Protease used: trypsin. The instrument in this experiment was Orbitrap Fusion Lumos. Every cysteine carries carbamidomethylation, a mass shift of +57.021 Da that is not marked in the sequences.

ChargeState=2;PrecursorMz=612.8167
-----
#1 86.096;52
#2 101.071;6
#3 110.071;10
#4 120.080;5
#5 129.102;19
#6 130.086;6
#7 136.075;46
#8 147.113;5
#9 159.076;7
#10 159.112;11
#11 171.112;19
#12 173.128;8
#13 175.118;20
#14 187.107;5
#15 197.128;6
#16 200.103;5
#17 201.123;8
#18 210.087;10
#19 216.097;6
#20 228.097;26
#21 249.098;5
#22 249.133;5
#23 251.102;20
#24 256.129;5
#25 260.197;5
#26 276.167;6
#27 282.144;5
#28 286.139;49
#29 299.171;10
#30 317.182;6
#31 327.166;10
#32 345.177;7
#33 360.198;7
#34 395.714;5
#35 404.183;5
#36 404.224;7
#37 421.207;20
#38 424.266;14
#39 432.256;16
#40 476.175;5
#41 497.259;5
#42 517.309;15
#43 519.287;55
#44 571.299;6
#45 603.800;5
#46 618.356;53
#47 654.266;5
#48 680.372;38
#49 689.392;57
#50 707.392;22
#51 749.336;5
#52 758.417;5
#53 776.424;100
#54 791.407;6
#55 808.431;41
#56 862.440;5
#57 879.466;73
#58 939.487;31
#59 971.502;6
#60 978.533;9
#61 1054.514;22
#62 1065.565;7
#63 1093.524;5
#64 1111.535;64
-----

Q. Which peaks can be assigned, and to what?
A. {"y1+": 175.118, "y4+": 432.256, "y5+": 519.287, "y6+": 618.356, "y7+": 689.392, "y8+": 776.424, "y9+": 939.487, "y10+": 1054.514, "y11+": 1111.535, "b2+": 171.112, "b3+": 286.139, "y8-H2O+": 758.417, "y11-H2O+": 1093.524, "internal VS-CO": 159.112, "internal SL-CO": 173.128, "internal VS": 187.107, "internal SL": 201.123, "internal YS": 251.102, "internal YSAV": 421.207, "immonium L/I": 86.096, "immonium Y": 136.075}

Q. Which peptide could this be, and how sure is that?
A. IGDYSAVSGSLR
Reliability: high, 99%
Further peaks fit a co-eluting peptide: ASSVAQYLQTR (2+), giving b2+ 159.076, y2+ 276.167, b4+ 345.177, y3+ 404.224, y4+ 517.309, y5+ 680.372, y6+ 808.431, y7+ 879.466, y8+ 978.533, y9+ 1065.565